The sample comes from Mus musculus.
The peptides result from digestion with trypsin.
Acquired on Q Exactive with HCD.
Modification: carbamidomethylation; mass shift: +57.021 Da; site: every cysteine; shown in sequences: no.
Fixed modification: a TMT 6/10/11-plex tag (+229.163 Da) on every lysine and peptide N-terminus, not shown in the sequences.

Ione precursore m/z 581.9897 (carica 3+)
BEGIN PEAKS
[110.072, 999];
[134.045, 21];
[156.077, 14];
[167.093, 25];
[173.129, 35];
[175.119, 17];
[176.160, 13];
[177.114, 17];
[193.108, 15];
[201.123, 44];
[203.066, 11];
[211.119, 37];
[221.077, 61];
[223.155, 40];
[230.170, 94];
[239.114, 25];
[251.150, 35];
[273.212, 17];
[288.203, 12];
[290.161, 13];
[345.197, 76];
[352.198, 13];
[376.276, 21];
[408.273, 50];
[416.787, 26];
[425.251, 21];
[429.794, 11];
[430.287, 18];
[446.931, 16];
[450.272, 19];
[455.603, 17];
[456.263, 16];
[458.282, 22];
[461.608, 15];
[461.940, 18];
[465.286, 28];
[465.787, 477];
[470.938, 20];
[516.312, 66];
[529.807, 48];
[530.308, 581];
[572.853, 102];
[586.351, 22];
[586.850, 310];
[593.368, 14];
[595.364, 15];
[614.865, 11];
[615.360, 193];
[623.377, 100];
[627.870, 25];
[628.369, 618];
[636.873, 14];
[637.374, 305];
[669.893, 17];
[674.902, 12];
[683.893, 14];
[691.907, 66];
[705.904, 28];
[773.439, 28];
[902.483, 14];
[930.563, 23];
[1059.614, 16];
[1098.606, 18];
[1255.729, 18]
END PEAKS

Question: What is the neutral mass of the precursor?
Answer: 1742.947 Da, where the mass equals 3 times (m/z − 1.00728).

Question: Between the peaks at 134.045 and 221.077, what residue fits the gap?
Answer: Gap of 87.032 observed, consistent with residue mass 87.032 for serine (S).

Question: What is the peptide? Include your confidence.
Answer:
* DIKDEITHISD (0.99)

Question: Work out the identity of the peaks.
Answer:
ion	m/z
y1	134.05
y2	221.08
b1	345.20
b2	458.28
b3 2+	408.27
b4	930.56
b4 2+	465.79
b5	1059.61
b5 2+	530.31
b6 2+	586.85
b7 2+	637.37
b8 2+	705.90
y2-H2O	203.07
b7-H2O	1255.73
b7-H2O 2+	628.37
a2	430.29
internal-IS-CO	173.13
internal-IS	201.12
internal-TH-CO	211.12
internal-HI-CO	223.16
internal-TH	239.11
internal-HI	251.15
internal-ITH	352.20
imm. H	110.07
whole tag	230.17

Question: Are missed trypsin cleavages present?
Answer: Cleavage was missed after K3, for a total of 1.